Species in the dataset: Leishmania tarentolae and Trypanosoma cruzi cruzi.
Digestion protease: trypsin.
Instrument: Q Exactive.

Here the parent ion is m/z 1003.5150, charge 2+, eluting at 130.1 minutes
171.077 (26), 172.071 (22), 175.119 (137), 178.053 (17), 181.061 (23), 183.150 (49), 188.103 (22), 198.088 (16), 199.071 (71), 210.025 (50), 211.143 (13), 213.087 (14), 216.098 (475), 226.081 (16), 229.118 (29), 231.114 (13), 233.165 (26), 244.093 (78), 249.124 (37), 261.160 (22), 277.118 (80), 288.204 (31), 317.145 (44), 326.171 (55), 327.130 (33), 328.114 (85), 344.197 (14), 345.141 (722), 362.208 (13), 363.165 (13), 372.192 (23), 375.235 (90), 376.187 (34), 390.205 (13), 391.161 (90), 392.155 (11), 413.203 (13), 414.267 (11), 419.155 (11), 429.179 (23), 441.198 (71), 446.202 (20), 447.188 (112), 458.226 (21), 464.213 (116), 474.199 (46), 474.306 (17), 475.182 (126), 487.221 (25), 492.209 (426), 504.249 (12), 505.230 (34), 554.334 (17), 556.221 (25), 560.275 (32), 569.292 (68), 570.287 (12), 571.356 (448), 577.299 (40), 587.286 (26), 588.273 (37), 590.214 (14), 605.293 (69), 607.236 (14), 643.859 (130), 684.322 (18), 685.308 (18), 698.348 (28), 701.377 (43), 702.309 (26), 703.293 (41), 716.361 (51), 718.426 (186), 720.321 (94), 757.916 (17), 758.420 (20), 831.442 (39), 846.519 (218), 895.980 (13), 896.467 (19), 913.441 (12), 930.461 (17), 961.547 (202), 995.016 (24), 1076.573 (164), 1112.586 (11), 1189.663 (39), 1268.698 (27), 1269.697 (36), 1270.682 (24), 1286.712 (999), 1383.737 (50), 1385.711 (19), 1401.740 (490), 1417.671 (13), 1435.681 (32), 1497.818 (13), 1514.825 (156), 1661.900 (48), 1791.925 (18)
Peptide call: TNEFIDPIDDKFPVSIR - confident, 99%
Modified residues: none; Molecular formula: C91H140N22O29; Share of listed intensity explained: 90%; Protein match: Uncharacterized protein (LtaPh_3300100, A0A640KW45); Residues: 40-56; Protein's organism: Leishmania tarentolae; Neutral mass: 2005.015 Da
Peak annotations:
- 1286.712: y11
- 345.141: b3
- 1401.740: y12
- 216.098: b2
- 571.356: y5
- 492.209: b4
- 846.519: y7
- 961.547: y8
- 718.426: y6
- 1076.573: y9
- 1514.825: y13
- 175.119: y1
- 643.859: y11++
- 475.182: b4-NH3
- 464.213: a4
- 720.321: b6
- 375.235: y3
- 391.161: int NEF
- 328.114: b3-NH3
- 277.118: int EF
- 244.093: int NE
- 441.198: int DPID
- 199.071: b2-NH3
- 605.293: b5
- 569.292: int PIDDK
- 326.171: int IDP
- 716.361: int PIDDKF
- 1383.737: y12-H2O
- 183.150: int PI-CO
- 1661.900: y14
- 474.199: b4-H2O
- 317.145: a3
- 701.377: y12++
- 703.293: b6-NH3
- 577.299: a5
- 831.442: y14++
- 1189.663: y10
- 249.124: int EF-CO
- 588.273: b5-NH3
- 1269.697: y11-H2O iso1
- 505.230: int EFID
- 376.187: int FID
- 327.130: b3-H2O
- 1435.681: b12
- 288.204: y2
- 229.118: int ID
- 1268.698: y11-H2O
- 702.309: b6-H2O
- 233.165: int FI-CO
- 587.286: b5-H2O
- 372.192: int EFI-H2O
- 188.103: a2
- 261.160: int FI
- 758.420: y13++ iso1
- 930.461: b8
- 554.334: y5-NH3
- 757.916: y13++
- 474.306: y4
- 198.088: b2-H2O
- 226.081: int NE-H2O
- 344.197: int FPV
- 213.087: int DP
- 211.143: int PI
- 390.205: int EFI
- 1417.671: b12-H2O
- 504.249: int NEFI